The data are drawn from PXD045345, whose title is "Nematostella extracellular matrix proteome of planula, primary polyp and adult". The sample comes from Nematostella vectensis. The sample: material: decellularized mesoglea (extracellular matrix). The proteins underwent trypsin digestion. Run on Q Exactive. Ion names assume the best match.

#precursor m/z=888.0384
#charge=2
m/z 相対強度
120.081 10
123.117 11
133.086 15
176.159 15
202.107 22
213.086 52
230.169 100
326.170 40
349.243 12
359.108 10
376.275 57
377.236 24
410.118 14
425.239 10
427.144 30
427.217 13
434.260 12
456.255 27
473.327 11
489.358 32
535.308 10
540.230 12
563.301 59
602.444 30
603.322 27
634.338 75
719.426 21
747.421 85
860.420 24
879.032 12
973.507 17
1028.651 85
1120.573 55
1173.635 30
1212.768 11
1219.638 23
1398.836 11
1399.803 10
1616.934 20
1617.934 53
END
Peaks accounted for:
* 376.275 = y1 +K(tmt)
* 489.358 = y2 +L
* 602.444 = y3 +I
* 1028.651 = y7
* 1212.768 = y9 +AL
* 1398.836 = y11 +GE
* 377.236 = b1 +(tmt)-F
* 434.260 = b2 +G
* 563.301 = b3 +E
* 634.338 = b4 +A
* 747.421 = b5 +L
* 1173.635 = b9
* 1399.803 = b11 +IL
* 349.243 = a1
* 535.308 = a3
* 719.426 = a5
* 879.032 = p-H2O++
* 427.217 = internal PSLE
* 120.081 = immonium F
* 230.169 = cleaved tag
Best match: (tmt)-FGEALPSLEILK(tmt) (confident, 99%)
Chemical formula: C78[13C]8H141N15[15N]2O22
Calculated monoisotopic mass: 1774.0646 Da
Explained intensity: 59%
Bond coverage: 8 of 11
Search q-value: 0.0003
From protein: VWFA domain-containing protein (NEMVEDRAFT_v1g207953, A7S7E3)
Position in protein: 1856-1867
Precursor neutral mass: 1774.062 Da